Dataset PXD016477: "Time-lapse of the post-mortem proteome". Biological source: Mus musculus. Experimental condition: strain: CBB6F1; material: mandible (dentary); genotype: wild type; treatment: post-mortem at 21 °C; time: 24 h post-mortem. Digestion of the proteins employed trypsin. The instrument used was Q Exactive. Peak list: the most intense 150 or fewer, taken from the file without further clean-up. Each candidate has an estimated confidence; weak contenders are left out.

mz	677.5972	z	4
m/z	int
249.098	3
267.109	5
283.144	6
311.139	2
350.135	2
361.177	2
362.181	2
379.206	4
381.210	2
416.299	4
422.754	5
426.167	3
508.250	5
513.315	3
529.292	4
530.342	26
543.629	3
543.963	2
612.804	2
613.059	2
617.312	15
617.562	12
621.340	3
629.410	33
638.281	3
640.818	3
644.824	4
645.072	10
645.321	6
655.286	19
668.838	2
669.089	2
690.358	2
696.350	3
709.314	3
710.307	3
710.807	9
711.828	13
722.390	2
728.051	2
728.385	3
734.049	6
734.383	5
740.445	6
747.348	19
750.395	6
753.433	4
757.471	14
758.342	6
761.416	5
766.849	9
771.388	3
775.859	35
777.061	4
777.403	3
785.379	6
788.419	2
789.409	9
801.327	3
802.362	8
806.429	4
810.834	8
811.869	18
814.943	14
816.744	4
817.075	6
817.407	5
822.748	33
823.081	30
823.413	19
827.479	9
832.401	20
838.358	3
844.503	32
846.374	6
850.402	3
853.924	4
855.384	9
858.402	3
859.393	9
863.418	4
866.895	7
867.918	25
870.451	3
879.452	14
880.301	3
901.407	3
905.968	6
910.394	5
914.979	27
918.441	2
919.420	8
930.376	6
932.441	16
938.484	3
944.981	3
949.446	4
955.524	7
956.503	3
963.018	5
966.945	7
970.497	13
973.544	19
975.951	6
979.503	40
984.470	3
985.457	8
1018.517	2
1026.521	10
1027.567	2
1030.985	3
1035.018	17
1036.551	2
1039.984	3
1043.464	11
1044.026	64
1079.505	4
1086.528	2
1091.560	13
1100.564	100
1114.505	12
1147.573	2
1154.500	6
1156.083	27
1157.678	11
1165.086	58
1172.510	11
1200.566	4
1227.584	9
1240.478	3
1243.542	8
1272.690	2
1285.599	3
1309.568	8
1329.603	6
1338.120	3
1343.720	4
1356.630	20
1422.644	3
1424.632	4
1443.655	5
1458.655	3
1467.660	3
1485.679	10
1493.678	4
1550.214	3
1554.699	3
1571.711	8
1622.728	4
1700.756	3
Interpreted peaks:
mz,ion
416.299,y3 +KLR
530.342,y4 +N
629.410,y5 +V
757.471,y6 +Q
844.503,y7 +S
422.754,y7++
973.544,y8 +E
1157.678,y10 +IA
1272.690,y11 +D
1343.720,y12 +A
814.943,y14++ +ER
543.629,y14+++
879.452,y15++ +E
914.979,y16++ +A
979.503,y17++ +E
1044.026,y18++ +E
696.350,y18+++
1100.564,y19++ +L
734.049,y19+++
1165.086,y20++ +E
777.061,y20+++
822.748,y21+++ +H
617.312,y21++++
379.206,b3 +IQH
508.250,b4 +E
621.340,b5 +L
1079.505,b9
775.859,b13++
832.401,b14++ +I
867.918,b15++ +A
932.441,b16++ +E
975.951,b17++ +S
1039.984,b18++ +Q
513.315,y4-NH3
740.445,y6-NH3
827.479,y7-NH3
955.524,y8-H2O
1027.567,y9-NH3
806.429,y14-NH3++
870.451,y15-H2O++
905.968,y16-H2O++
970.497,y17-H2O++
1035.018,y18-H2O++
1091.560,y19-H2O++
1156.083,y20-H2O++
766.849,b13-H2O++
966.945,b17-H2O++
1030.985,b18-H2O++
249.098,int(HE-H2O)
267.109,int(HE)
543.963,y14+++ M+1
617.562,y21++++ M+1
734.383,y19+++ M+1
777.403,y20+++ M+1
823.081,y21+++ M+1
823.413,y21+++ M+2
Suggested sequence: IQHELEEAEERADIAESQVNKLR
Confidence in the match: toss-up
Other contenders: LQHELEEAEERADIAESQVNKLR (toss-up)
Measured neutral mass: 2706.360 Da